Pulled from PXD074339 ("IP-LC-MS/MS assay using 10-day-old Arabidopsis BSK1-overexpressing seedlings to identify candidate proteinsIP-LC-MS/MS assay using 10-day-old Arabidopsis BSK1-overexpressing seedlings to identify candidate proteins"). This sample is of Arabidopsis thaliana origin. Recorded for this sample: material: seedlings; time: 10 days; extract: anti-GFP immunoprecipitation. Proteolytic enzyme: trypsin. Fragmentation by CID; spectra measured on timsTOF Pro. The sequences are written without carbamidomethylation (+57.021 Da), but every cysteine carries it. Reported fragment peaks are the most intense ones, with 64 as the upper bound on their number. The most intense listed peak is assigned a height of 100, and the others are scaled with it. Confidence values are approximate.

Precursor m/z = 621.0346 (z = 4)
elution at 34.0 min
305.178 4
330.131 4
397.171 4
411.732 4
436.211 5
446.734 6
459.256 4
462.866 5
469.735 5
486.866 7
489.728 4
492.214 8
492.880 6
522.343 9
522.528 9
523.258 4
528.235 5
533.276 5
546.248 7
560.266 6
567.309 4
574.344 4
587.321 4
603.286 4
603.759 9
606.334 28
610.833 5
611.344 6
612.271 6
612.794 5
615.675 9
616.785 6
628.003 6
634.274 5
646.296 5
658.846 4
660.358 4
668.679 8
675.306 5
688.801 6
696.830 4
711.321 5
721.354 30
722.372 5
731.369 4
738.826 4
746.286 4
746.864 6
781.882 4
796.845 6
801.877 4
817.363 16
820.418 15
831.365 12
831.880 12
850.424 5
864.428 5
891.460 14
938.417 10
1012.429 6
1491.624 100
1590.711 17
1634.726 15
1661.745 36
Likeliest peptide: RYPERCNNDNGDVAVDFFHR
Reliability: 90%
Mods: only the fixed ones
Chemical formula: C105H153N35O34S
Monoisotopic mass: 2480.1040 Da
Error: +2.1 ppm
Intensity explained: 40%
Backbone bonds with an ion: 7 of 19
Observed mass: 2480.109 Da
Fragment annotation:
305.178 4 none
330.131 4 none
397.171 4 none
411.732 4 none
436.211 5 none
446.734 6 none
459.256 4 y3
462.866 5 none
469.735 5 none
486.866 7 none
489.728 4 none
492.214 8 none
492.880 6 none
522.343 9 none
522.528 9 none
523.258 4 none
528.235 5 none
533.276 5 none
546.248 7 none
560.266 6 none
567.309 4 none
574.344 4 none
587.321 4 none
603.286 4 none
603.759 9 none
606.334 28 none
610.833 5 none
611.344 6 none
612.271 6 none
612.794 5 none
615.675 9 none
616.785 6 p-17^4
628.003 6 none
634.274 5 none
646.296 5 none
658.846 4 none
660.358 4 none
668.679 8 none
675.306 5 none
688.801 6 b11^2
696.830 4 none
711.321 5 none
721.354 30 y5
722.372 5 none
731.369 4 none
738.826 4 none
746.286 4 none
746.864 6 none
781.882 4 none
796.845 6 none
801.877 4 none
817.363 16 none
820.418 15 y6
831.365 12 b14^2
831.880 12 none
850.424 5 none
864.428 5 none
891.460 14 y7
938.417 10 b16^2
1012.429 6 none
1491.624 100 b12
1590.711 17 none
1634.726 15 none
1661.745 36 b14